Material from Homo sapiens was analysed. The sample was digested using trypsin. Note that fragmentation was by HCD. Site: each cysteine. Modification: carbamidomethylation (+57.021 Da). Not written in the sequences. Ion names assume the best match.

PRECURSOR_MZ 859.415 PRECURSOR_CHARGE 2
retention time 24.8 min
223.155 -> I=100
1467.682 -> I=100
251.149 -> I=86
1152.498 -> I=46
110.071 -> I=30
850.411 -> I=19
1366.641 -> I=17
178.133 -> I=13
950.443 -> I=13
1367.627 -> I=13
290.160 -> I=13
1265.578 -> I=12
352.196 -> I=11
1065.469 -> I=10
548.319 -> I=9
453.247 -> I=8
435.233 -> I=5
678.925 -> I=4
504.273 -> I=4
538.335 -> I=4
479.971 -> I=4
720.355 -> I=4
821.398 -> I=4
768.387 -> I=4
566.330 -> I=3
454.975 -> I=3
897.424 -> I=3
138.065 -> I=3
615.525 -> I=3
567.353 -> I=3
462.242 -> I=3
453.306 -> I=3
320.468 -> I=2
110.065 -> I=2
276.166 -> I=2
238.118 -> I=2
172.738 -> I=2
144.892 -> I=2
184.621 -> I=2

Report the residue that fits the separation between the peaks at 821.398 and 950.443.
Delta = 129.045; match: glutamate (E) (residue mass 129.043).

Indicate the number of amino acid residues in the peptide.
Residue count: 15.

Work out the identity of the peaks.
110.071 Imm-H; 223.155 a2; 251.149 b2; 276.166 y2; 352.196 b3; 435.233 b4-H2O; 453.247 b4; 504.273 y4; 538.335 a5; 548.319 b5-H2O; 566.330 b5; 720.355 y6; 768.387 b7; 821.398 y7; 850.411 prec-H2O^2; 897.424 b8; 950.443 y8; 1065.469 y9; 1152.498 y10; 1265.578 y11; 1366.641 y12; 1467.682 y13

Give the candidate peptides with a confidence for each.
#1 HITTISDETSEQ[+0.9840]VTR | high

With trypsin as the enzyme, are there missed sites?
Missed cleavages: none.

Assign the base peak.
m/z 223.155 is a2: the first 2 residues (HI), charge 1+, minus CO.

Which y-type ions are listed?
y2, y4, y6, y7, y8, y9, y10, y11, y12 and y13.